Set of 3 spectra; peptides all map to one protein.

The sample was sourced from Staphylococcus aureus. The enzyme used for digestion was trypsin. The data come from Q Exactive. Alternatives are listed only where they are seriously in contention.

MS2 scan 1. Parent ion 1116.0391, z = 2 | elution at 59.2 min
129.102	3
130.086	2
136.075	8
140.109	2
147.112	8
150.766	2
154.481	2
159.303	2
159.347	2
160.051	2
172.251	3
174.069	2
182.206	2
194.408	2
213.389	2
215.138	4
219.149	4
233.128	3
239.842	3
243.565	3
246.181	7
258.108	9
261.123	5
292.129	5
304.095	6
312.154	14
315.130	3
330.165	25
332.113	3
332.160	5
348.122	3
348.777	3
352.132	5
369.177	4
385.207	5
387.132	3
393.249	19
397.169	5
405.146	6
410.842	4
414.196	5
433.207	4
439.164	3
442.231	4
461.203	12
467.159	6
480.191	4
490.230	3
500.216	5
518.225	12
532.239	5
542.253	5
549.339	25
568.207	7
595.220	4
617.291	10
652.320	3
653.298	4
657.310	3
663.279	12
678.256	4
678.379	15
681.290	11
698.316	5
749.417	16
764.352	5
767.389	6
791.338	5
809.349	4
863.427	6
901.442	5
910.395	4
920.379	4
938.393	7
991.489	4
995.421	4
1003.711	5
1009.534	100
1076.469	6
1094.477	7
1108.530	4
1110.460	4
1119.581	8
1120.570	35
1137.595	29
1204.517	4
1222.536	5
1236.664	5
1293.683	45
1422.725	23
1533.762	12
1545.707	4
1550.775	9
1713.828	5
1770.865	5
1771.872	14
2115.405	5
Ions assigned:
1009.53,y9
1293.68,y12
1120.57,y10-NH3
1137.60,y10
549.34,y5
330.17,b3
1422.73,y13
393.25,y3
749.42,y7
678.38,y6
312.15,b3-H2O
518.23,b5
663.28,b6-H2O
461.20,b4
1533.76,y14-NH3
681.29,b6
617.29,int. PYAEGV
258.11,int. QE
1550.78,y14
1119.58,y10-H2O
147.11,y1
136.08,immonium Y
1094.48,b10
246.18,y2
938.39,b8
1076.47,b10-H2O
467.16,int. DMGY
405.15,int. TDMG
767.39,y14-NH3 2+
304.10,int. DMG
261.12,int. PY
352.13,int. MGY
500.22,b5-H2O
414.20,int. QEGV
1770.87,y16
1222.54,b11
1713.83,y15
1236.66,y11
791.34,b7-H2O
332.16,int. PYA
292.13,int. YQ
920.38,b8-H2O
809.35,b7
653.30,a6
215.14,b2
995.42,b9
910.40,a8
1204.52,b11-H2O
480.19,int. MGYQ
433.21,int. EGVF
348.12,int. TDM
490.23,a5
315.13,int. QEG
129.10,y1-H2O
233.13,int. PY-CO
130.09,y1-NH3
Best hit: LTDMGYQEGVQPYAEGVFVK, probability 0.99

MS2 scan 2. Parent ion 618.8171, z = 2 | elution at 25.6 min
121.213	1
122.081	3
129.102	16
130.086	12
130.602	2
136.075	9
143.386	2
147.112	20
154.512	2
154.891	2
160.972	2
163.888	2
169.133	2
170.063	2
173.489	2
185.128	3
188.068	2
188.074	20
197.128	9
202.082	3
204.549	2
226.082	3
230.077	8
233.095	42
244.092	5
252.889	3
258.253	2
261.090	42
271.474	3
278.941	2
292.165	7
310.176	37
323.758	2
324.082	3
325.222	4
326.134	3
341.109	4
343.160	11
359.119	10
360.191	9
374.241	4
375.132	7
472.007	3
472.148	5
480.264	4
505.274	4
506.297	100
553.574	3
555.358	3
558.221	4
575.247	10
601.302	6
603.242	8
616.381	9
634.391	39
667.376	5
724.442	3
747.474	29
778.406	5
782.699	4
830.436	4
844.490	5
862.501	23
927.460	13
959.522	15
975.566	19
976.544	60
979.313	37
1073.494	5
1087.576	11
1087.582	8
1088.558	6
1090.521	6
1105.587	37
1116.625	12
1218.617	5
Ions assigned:
506.30,y4
976.54,y8
261.09,b2
233.10,a2
634.39,y5
1105.59,y9
310.18,y2
747.47,y6
862.50,y7
147.11,y1
129.10,y1-H2O
959.52,y8-NH3
927.46,b8
130.09,y1-NH3
1087.58,y9-H2O
343.16,int. NDI
359.12,int. END
575.25,a5
360.19,int. PVY
197.13,int. PV
136.08,immonium Y
230.08,int. ND
603.24,b5
375.13,b3
292.17,y2-H2O
1090.52,b9
1088.56,y9-NH3
1073.49,b9-NH3
844.49,y7-H2O
472.15,b4-H2O
244.09,int. EN
374.24,y6 2+
480.26,y8-NH3 2+
341.11,int. END-H2O
325.22,int. KPV
226.08,int. EN-H2O
202.08,int. ND-CO
169.13,int. PV-CO
Best hit: MENDIKPVYK, probability 0.99

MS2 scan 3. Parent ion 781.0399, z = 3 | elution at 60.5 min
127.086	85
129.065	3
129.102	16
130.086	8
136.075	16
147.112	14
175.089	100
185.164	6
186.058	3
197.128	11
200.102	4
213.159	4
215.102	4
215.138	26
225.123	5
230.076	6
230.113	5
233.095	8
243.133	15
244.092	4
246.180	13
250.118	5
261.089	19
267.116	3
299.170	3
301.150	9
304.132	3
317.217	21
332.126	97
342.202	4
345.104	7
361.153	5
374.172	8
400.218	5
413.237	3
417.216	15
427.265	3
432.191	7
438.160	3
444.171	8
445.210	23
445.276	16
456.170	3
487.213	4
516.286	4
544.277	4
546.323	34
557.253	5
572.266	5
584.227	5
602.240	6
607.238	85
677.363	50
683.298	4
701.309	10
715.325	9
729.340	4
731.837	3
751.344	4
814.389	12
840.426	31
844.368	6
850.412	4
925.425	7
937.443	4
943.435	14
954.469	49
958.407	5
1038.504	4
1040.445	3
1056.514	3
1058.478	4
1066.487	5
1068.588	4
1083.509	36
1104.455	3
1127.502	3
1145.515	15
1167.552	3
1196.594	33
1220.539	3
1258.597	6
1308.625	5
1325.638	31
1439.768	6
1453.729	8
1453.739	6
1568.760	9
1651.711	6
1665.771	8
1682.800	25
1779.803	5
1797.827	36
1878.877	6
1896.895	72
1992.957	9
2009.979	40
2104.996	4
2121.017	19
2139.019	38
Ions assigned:
175.09,a2
332.13,b3
1896.90,y16
677.36,y6
954.47,y8
2009.98,y17
2139.02,y18
1083.51,y9
1797.83,y15
546.32,y5
1196.59,y10
840.43,y7
1325.64,y11
215.14,int. EI-CO
1682.80,y14
445.21,b4
317.22,y3
2121.02,y18-H2O
261.09,int. ME
136.08,immonium Y
129.10,y1-H2O
445.28,y4
243.13,int. EI
1145.52,b10
417.22,a4
147.11,y1
246.18,y2
1992.96,y17-NH3
301.15,int. TQA
1568.76,y13
374.17,int. MEI
1665.77,y14-NH3
444.17,int. VDND
130.09,y1-NH3
233.10,int. MT
432.19,int. MTQA
345.10,int. DND
185.16,int. IV-CO
1878.88,y16-H2O
1453.74,y12
230.08,int. DN
1258.60,b11
361.15,int. MTQ
1066.49,y9-NH3
1779.80,y15-H2O
225.12,int. EI-H2O
230.11,int. TQ
400.22,int. TQAV
751.34,b13 2+
200.10,int. QA
342.20,int. EIV
215.10,int. VD
516.29,a5
937.44,y8-NH3
244.09,int. EN
213.16,int. IV
544.28,b5
487.21,int. NDKE
299.17,int. QAV
1127.50,b10-H2O
304.13,a3
427.27,y4-H2O
Best hit: AMEIVDNDKELENYMTQAVK, probability 0.99

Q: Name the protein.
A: Carbamoyl phosphate synthase large chain (carB, P63739).

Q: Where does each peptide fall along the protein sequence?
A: MENDIKPVYK (511-520), AMEIVDNDKELENYMTQAVK (716-735), LTDMGYQEGVQPYAEGVFVK (865-884).

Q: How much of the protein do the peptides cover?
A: Sequence coverage is 5% (50 of 1057 residues).